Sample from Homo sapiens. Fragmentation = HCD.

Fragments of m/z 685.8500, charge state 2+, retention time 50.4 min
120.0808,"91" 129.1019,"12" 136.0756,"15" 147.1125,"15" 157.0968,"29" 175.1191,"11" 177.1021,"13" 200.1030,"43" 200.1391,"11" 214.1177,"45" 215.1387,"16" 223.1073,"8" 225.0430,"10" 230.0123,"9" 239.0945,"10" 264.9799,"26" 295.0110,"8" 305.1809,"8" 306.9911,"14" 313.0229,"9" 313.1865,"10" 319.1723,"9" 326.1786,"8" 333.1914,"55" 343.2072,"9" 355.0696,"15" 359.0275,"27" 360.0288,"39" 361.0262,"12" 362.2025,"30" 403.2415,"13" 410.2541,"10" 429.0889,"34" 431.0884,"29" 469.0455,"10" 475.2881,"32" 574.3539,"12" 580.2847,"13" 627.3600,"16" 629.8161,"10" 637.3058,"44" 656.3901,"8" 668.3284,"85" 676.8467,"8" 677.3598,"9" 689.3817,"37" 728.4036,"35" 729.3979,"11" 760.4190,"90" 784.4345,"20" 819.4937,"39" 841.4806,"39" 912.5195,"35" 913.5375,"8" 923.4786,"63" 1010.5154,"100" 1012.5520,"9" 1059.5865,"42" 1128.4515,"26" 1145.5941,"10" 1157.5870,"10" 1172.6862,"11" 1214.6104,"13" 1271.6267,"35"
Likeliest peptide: VGGFSYADVLGSAK
ID confidence: confident, 99%
Not ruled out: none in contention
Mass error: -1.7 ppm | Matched intensity: 42% | Cleavages seen: 12 of 13 | Protein's organism: Homo sapiens | Measured neutral mass: 1369.685 Da
Peak identities: Imm-F = 120.0808; a2+ = 129.1019; Imm-Y = 136.0756; y1+ = 147.1125; b2+ = 157.0968; y2-H2O+ = 200.1391; b3+ = 214.1177; y3+ = 305.1809; y4+ = 362.2025; y5+ = 475.2881; y6+ = 574.3539; precursor-H2O++ = 676.8467; y7+ = 689.3817; y8+ = 760.4190; y9+ = 923.4786; y10+ = 1010.5154; y11+ = 1157.5870; y12+ = 1214.6104; y13+ = 1271.6267